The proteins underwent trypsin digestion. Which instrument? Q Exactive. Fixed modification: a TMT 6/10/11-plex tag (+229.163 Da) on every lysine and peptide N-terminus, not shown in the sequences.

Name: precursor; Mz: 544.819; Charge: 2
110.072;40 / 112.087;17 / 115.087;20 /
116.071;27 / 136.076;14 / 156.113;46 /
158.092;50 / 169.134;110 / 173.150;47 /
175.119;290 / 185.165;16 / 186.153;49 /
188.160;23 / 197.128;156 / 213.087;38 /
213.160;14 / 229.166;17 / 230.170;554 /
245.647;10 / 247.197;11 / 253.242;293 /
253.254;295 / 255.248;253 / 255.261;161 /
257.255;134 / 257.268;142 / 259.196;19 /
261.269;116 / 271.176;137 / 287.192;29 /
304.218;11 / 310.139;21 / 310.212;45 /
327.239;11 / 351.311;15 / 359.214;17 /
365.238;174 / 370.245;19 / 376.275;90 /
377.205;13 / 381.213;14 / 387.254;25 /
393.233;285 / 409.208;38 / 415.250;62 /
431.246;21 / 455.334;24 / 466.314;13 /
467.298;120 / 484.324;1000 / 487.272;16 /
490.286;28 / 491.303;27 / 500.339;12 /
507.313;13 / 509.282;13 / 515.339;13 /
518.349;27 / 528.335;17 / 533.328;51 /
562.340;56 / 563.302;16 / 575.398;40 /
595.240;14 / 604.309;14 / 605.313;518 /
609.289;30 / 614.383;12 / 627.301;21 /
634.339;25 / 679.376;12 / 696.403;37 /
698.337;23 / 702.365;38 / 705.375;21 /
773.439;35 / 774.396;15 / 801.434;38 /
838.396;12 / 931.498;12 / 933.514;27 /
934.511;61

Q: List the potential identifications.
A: YPDPVIR
Posterior probability: 98%

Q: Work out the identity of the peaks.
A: 112.087 -> R-NH3 immonium, 136.076 -> Y immonium, 158.092 -> y1-NH3, 169.134 -> internal PV-CO, 175.119 -> y1, 185.165 -> internal VI-CO, 197.128 -> internal PV, 213.087 -> internal PD, 213.160 -> internal VI, 230.170 -> intact tag, 271.176 -> y2-NH3, 310.139 -> internal PDP, 310.212 -> internal PVI, 365.238 -> a1, 370.245 -> y3-NH3, 393.233 -> b1, 409.208 -> internal PDPV, 466.314 -> y4-H2O, 467.298 -> y4-NH3, 484.324 -> y4, 490.286 -> b2, 605.313 -> b3, 679.376 -> y6-NH3, 696.403 -> y6, 702.365 -> b4, 773.439 -> a5, 801.434 -> b5

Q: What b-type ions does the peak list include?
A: b1, b2, b3, b4 and b5.

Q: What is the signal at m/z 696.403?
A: m/z 696.403 corresponds to y6, i.e. the last 6 residues (PDPVIR), charge 1+.

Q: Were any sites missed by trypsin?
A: No missed cleavages.